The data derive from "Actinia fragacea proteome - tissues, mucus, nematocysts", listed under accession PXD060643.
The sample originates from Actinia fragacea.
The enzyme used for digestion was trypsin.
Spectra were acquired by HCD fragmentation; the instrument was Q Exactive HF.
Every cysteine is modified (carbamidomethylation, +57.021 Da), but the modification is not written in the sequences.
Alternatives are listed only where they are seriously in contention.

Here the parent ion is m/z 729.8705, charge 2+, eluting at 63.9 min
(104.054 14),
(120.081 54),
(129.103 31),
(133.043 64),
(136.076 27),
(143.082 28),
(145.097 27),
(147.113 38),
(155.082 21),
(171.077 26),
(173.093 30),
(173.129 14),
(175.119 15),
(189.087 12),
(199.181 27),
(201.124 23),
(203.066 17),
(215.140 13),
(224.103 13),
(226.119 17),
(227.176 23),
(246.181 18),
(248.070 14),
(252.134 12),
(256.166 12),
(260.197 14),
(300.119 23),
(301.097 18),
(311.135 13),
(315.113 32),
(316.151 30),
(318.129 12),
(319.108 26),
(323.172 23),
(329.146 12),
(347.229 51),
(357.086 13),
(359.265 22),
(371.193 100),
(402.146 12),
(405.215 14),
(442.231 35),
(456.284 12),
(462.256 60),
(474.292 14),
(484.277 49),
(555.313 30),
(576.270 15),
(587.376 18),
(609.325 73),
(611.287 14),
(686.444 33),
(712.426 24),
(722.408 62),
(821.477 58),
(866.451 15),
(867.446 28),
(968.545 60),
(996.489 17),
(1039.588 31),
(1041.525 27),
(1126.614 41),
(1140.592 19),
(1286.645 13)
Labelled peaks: imm(F) (120.081) | y1-H2O (129.103) | imm(C(cam)) (133.043) | a2 (145.097) | y1 (147.113) | b2-H2O (155.082) | b2 (173.093) | y2 (260.197) | CSA-H2O internal (301.097) | b3-H2O (315.113) | N(deam)SL internal (316.151) | CSA internal (319.108) | y3 (347.229) | b4-H2O (402.146) | SAFV internal (405.215) | y4 (462.256) | y5 (609.325) | y6 (722.408) | y7 (821.477) | y8 (968.545) | y9 (1039.588) | y10 (1126.614) | y11 (1286.645)
ID: ATCSAFVIFN(deam)SLK
Certainty: 99%
Competing matches: none
Precursor error: +2.7 ppm; Explained intensity: 49%; Precursor neutral mass: 1457.726 Da